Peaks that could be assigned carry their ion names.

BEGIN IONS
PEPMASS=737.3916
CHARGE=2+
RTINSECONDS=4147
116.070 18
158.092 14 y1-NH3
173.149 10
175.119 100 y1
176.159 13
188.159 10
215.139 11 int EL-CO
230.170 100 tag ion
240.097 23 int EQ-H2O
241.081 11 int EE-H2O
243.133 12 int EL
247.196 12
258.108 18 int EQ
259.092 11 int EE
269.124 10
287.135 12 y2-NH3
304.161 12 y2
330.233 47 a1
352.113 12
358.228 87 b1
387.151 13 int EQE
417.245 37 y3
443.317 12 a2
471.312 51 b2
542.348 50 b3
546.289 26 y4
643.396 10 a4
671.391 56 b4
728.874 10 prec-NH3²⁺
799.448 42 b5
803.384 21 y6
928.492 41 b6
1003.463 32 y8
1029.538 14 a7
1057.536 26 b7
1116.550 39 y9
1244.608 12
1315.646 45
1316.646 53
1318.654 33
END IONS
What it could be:
#1 [+229.1629]-QLAEQEELER (near certain)
Modified residues: a TMT 6/10/11-plex tag on the N-terminus; Precursor mass error: +0.9 ppm; Share of listed intensity explained: 80%; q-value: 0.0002; Protein match: Switch-associated protein 70 (SWAP70, Q9UH65); Position in protein: 330-339; Precursor neutral mass: 1472.769 Da

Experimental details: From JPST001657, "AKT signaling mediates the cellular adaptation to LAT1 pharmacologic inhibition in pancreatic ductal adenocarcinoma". Source species: Homo sapiens. Experimental condition: strain: MIA PaCa-2; material: cells. The proteins had been digested by trypsin. The spectra were recorded on Q Exactive.